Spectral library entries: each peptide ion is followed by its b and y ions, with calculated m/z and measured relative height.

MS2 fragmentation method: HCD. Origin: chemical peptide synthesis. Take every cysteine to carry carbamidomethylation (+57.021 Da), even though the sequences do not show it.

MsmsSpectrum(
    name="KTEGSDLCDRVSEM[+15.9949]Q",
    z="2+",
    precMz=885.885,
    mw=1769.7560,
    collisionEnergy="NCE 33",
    mass=[147.076, 230.150, 294.112, 359.193, 416.214, 503.246, 510.186, 581.761, 609.255, 618.273, 631.296, 674.812, 731.357, 739.333, 765.356, 812.851, 880.383, 891.388, 1006.415, 1040.414, 1153.498, 1162.516, 1261.584, 1268.525, 1412.578, 1477.659, 1541.621, 1642.668],
    I=[100, 73, 97, 61, 7, 25, 14, 15, 7, 93, 10, 21, 28, 89, 60, 61, 23, 10, 33, 47, 50, 16, 7, 24, 32, 46, 11, 7],
    assignment=["y1", "b2", "y2", "b3", "b4", "b5", "y4", "b10²⁺", "y5", "b6", "b11²⁺", "b12²⁺", "b7", "b13²⁺", "y6", "b14²⁺", "y7", "b8", "b9", "y8", "y9", "b10", "b11", "y10", "y12", "b13", "y13", "y14"]
)

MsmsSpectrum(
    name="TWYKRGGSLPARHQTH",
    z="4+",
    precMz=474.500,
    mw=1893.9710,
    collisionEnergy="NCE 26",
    mass=[129.066, 156.077, 257.124, 288.134, 368.200, 385.183, 423.720, 439.569, 458.586, 482.268, 504.272, 525.280, 536.622, 546.959, 580.641, 580.800, 598.648, 755.905, 819.934, 846.433],
    I=[3, 15, 2, 10, 1, 1, 3, 3, 1, 9, 1, 1, 100, 5, 11, 1, 19, 1, 1, 1],
    assignment=["y2²⁺", "y1", "y2", "b2", "b5²⁺", "y3", "y7²⁺", "y12³⁺", "b12³⁺", "y13³⁺", "b13³⁺", "b9²⁺", "y14³⁺", "b14³⁺", "b15³⁺", "y11²⁺", "y15³⁺", "b13²⁺", "b14²⁺", "y7"]
)

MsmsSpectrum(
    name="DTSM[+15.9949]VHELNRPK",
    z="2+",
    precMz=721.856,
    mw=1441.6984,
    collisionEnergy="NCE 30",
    mass=[147.113, 244.166, 514.310, 613.819, 627.394, 664.343, 756.436, 893.495, 992.564],
    I=[12, 15, 25, 22, 48, 56, 55, 100, 20],
    assignment=["y1", "y2", "y4", "y10²⁺", "y5", "y11²⁺", "y6", "y7", "y8"]
)

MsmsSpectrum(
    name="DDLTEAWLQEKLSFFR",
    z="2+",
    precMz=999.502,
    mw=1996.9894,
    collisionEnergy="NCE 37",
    mass=[175.119, 231.061, 322.187, 344.145, 445.193, 469.256, 556.288, 574.235, 645.273, 669.372, 797.467, 926.509, 1054.568, 1167.652, 1353.731, 1424.769],
    I=[73, 48, 18, 18, 27, 14, 40, 18, 20, 43, 43, 61, 88, 100, 55, 27],
    assignment=["y1", "b2", "y2", "b3", "b4", "y3", "y4", "b5", "b6", "y5", "y6", "y7", "y8", "y9", "y10", "y11"]
)

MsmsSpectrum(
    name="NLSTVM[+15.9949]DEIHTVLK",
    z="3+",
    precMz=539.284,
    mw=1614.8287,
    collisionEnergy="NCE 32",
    mass=[147.113, 228.134, 260.197, 315.166, 359.265, 460.313, 477.766, 551.284, 597.372, 600.818, 651.342, 694.858, 710.456, 751.400, 839.499, 954.525, 1101.561, 1200.629],
    I=[77, 100, 61, 23, 21, 47, 8, 97, 68, 71, 48, 92, 28, 13, 35, 86, 69, 10],
    assignment=["y1", "b2", "y2", "b3", "y3", "y4", "y8²⁺", "y9²⁺", "y5", "y10²⁺", "y11²⁺", "y12²⁺", "y6", "y13²⁺", "y7", "y8", "y9", "y10"]
)

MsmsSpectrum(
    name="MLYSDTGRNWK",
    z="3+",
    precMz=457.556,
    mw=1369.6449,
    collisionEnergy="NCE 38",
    mass=[147.113, 245.132, 330.682, 333.192, 381.206, 438.720, 447.235, 482.236, 563.767, 603.336, 620.309, 660.358, 761.405, 876.432, 963.464, 1126.528],
    I=[33, 17, 3, 12, 42, 15, 13, 34, 17, 3, 3, 34, 100, 50, 96, 9],
    assignment=["y1", "b2", "y5²⁺", "y2", "y6²⁺", "y7²⁺", "y3", "y8²⁺", "y9²⁺", "y4", "y10²⁺", "y5", "y6", "y7", "y8", "y9"]
)

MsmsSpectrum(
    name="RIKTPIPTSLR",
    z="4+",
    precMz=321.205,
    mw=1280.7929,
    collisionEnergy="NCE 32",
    mass=[175.119, 188.121, 237.162, 250.171, 270.192, 288.203, 298.698, 355.240, 375.235, 398.287, 476.283, 499.335, 573.336],
    I=[100, 5, 6, 12, 16, 26, 24, 8, 50, 37, 20, 12, 9],
    assignment=["y1", "y3²⁺", "b6³⁺", "b4²⁺", "b2", "y2", "b5²⁺", "b6²⁺", "y3", "b3", "y4", "b4", "y5"]
)

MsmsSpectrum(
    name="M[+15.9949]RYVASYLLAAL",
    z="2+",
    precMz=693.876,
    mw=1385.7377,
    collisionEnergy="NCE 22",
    mass=[132.102, 203.139, 274.176, 304.144, 387.260, 444.208, 500.344, 500.750, 557.292, 566.276, 592.810, 628.329, 637.313, 663.408, 724.345, 750.440, 821.477, 887.408, 1000.492, 1113.576, 1184.613, 1255.650],
    I=[2, 9, 7, 1, 4, 4, 1, 36, 73, 2, 100, 42, 3, 1, 2, 1, 1, 8, 20, 13, 8, 2],
    assignment=["y1", "y2", "y3", "b2", "y4", "b7²⁺", "y5", "b8²⁺", "b9²⁺", "b4", "b10²⁺", "b11²⁺", "b5", "y6", "b6", "y7", "y8", "b7", "b8", "b9", "b10", "b11"]
)

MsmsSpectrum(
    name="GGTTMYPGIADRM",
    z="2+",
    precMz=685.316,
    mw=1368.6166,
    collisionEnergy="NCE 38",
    mass=[115.050, 150.058, 216.098, 306.159, 317.146, 380.195, 421.186, 448.186, 461.726, 492.223, 605.308, 662.329, 759.382, 922.445, 1053.486, 1154.533],
    I=[1, 1, 4, 21, 2, 6, 3, 2, 1, 8, 2, 11, 100, 33, 12, 3],
    assignment=["b2", "y1", "b3", "y2", "b4", "y7²⁺", "y3", "b5", "y8²⁺", "y4", "y5", "y6", "y7", "y8", "y9", "y10"]
)

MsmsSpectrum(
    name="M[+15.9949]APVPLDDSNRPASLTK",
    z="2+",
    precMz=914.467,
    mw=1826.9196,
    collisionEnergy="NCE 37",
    mass=[147.113, 219.080, 248.160, 316.133, 361.245, 415.201, 448.277, 487.275, 512.254, 544.788, 602.302, 616.366, 658.844, 707.370, 756.904, 772.468, 805.431, 840.949, 886.510, 973.543, 1088.569, 1203.596, 1316.680, 1413.733, 1512.802, 1609.854],
    I=[7, 37, 13, 25, 3, 9, 3, 1, 1, 3, 4, 10, 4, 57, 4, 3, 3, 1, 3, 29, 27, 18, 9, 100, 5, 16],
    assignment=["y1", "b2", "y2", "b3", "y3", "b4", "y4", "y9²⁺", "b5", "y10²⁺", "y11²⁺", "y6", "y12²⁺", "y13²⁺", "y14²⁺", "y7", "y15²⁺", "y16²⁺", "y8", "y9", "y10", "y11", "y12", "y13", "y14", "y15"]
)